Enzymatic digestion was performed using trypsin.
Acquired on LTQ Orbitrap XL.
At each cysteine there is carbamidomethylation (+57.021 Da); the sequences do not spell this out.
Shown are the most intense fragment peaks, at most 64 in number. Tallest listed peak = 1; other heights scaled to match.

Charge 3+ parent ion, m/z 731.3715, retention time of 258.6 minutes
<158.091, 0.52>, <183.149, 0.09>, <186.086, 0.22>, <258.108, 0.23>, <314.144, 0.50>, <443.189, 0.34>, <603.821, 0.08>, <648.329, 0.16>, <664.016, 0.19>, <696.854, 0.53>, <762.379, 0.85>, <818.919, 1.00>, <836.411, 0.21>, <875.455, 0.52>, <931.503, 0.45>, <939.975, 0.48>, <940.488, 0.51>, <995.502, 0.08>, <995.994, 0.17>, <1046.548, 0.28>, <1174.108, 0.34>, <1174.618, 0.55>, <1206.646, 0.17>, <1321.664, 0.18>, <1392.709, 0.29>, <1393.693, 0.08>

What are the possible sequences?
NAQEILMADFQALVRDTEK
Match confidence: 0.99

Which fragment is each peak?
ion	m/z
a_2	158.091
b_2	186.086
internal QE	258.108
b_3	314.144
b_4	443.189
y_10 2+	603.821
y_5	648.329
y_12 2+	696.854
y_13 2+	762.379
y_14 2+	818.919
y_15 2+	875.455
y_8	931.503
y_16 2+	939.975
y_17-NH3 2+	995.502
y_10	1206.646
y_11	1321.664
y_12	1392.709

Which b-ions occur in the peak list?
b2, b3 and b4.